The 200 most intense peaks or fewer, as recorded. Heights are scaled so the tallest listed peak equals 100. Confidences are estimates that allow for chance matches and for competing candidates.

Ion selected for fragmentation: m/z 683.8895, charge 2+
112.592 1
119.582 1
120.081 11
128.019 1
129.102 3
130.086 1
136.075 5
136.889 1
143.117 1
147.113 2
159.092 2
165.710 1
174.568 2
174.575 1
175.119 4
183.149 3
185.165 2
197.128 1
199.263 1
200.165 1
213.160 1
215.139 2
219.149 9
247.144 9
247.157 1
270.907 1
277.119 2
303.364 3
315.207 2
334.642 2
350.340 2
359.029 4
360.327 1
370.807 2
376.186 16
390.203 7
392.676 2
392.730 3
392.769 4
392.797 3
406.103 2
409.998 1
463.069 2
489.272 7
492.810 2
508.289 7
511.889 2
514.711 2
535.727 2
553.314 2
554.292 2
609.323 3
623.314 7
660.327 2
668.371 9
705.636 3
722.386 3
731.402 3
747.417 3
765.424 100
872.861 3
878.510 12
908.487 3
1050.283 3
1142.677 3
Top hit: VFEILPPPPTTR
Confidence in the match: 99%
PTMs: none; Mass error: -0.9 ppm; Explained intensity: 63%; Bond coverage: 6 of 11; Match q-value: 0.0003; Observed mass: 1365.764 Da; Order taken from the database: V1-F2, P7-T11
Annotated peaks: 120.081 imm F, 175.119 y1, 219.149 a2, 247.144 b2, 277.119 internal-FE, 376.186 b3, 390.203 internal-FEI, 489.272 b4, 553.314 y5-H2O, 554.292 y5-NH3, 668.371 y6, 747.417 y7-H2O, 765.424 y7, 878.510 y8

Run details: Organism of origin: Schistosoma mansoni. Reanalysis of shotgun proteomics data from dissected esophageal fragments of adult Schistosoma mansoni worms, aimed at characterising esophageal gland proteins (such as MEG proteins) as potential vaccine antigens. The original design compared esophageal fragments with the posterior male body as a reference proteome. Digestion protease: trypsin. The data come from Q Exactive HF.